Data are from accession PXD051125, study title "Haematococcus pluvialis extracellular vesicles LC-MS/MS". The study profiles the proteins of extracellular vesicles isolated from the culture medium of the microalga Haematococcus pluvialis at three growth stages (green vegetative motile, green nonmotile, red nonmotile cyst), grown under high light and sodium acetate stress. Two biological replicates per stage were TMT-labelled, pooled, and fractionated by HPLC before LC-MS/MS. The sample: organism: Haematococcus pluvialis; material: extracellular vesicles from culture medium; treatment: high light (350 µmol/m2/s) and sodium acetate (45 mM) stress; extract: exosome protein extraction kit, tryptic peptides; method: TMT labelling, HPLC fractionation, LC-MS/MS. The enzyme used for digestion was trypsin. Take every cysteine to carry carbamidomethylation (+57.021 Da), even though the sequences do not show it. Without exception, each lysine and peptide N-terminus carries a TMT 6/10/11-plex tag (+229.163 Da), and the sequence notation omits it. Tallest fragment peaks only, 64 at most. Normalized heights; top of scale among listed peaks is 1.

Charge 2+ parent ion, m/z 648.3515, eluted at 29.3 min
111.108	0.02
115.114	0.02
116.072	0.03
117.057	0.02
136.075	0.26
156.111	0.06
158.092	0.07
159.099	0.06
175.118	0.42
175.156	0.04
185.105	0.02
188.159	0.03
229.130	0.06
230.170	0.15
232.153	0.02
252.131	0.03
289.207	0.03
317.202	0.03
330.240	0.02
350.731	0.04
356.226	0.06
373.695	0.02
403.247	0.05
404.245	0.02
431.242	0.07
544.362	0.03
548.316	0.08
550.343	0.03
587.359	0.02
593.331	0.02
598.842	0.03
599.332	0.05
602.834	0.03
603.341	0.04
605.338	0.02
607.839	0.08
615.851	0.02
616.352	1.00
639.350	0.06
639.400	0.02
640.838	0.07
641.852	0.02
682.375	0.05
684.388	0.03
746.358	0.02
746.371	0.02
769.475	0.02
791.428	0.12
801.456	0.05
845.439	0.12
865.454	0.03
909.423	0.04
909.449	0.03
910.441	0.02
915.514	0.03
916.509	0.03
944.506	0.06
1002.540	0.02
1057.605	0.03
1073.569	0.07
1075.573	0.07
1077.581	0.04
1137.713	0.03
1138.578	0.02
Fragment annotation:
y1 +R	175.118
y4 +YVL	550.343
y7 +PAM[+15.9949]	865.454
b1 +S	317.202
b2 +N	431.242
b4 +PA	599.332
b5 +M[+15.9949]	746.371
b6 +Y	909.423
y1-17	158.092
y7-64	801.456
a1	289.207
a2	403.247
precursor-64^2	616.352
precursor-18^2	639.350
imm(Y)	136.075
tag ion	230.170
Peptide matches:
1. SNPAM[+15.9949]YVLR [confident]
Formula: C54[13C]4H95N14[15N]O16S | Calculated monoisotopic mass: 1294.6906 Da | Error: -1.7 ppm | Cleavages seen: 6 of 8 | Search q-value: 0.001 | Neutral mass: 1294.688 Da